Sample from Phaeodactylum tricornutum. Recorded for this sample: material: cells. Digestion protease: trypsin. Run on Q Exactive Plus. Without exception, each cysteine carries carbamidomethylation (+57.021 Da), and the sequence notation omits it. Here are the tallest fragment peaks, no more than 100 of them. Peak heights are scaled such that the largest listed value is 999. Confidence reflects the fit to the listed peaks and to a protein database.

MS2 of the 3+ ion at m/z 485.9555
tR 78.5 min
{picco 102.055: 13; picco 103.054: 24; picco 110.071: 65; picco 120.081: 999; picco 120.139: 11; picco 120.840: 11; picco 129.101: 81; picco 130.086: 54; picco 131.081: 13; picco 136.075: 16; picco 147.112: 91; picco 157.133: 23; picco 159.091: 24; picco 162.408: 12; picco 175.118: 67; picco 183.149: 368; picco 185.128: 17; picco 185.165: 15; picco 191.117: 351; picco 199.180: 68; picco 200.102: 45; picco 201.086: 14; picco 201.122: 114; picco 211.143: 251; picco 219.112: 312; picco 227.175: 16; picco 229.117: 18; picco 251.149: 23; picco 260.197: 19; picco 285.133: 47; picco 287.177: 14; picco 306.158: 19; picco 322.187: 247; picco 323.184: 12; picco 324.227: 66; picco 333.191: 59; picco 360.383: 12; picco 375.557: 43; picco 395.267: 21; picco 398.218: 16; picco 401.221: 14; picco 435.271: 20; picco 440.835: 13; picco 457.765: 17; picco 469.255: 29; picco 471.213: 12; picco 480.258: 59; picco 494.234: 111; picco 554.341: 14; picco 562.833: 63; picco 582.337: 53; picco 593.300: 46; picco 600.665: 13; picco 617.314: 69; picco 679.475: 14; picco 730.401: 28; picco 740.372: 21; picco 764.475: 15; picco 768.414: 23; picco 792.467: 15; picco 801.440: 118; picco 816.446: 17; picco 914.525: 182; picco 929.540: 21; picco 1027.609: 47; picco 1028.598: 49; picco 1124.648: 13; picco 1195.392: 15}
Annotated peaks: 147.112 (y1), 333.191 (y2), 480.258 (y3), 617.314 (y4), 730.401 (y5), 801.440 (y6), 401.221 (y6^2), 914.525 (y7), 457.765 (y7^2), 1027.609 (y8), 1124.648 (y9), 562.833 (y9^2), 375.557 (y9^3), 219.112 (b2), 129.101 (y1-H2O), 130.086 (y1-NH3), 191.117 (a2), 157.133 (int. AL-CO), 183.149 (int. LP-CO), 185.128 (int. AL), 199.180 (int. LL-CO), 211.143 (int. LP), 227.175 (int. LL), 251.149 (int. LH), 285.133 (int. HF), 322.187 (int. ALH), 324.227 (int. LPL), 395.267 (int. ALPL), 398.218 (int. LHF), 435.271 (int. LALH), 469.255 (int. ALHF), 471.213 (int. HFW), 110.071 (immonium H), 120.081 (immonium F), 159.091 (immonium W)
ID: FALPLLALHFWK
Probability: 99%
Other candidates: nothing close
Modifications: none
Chemical formula: C76H110N16O13
Backbone bonds with an ion: 10 of 11
From protein: 3-oxo-5-alpha-steroid 4-dehydrogenase C-terminal domain-containing protein (PTTT1_LOCUS8830, A0A8J9T772)
Precursor neutral mass: 1454.845 Da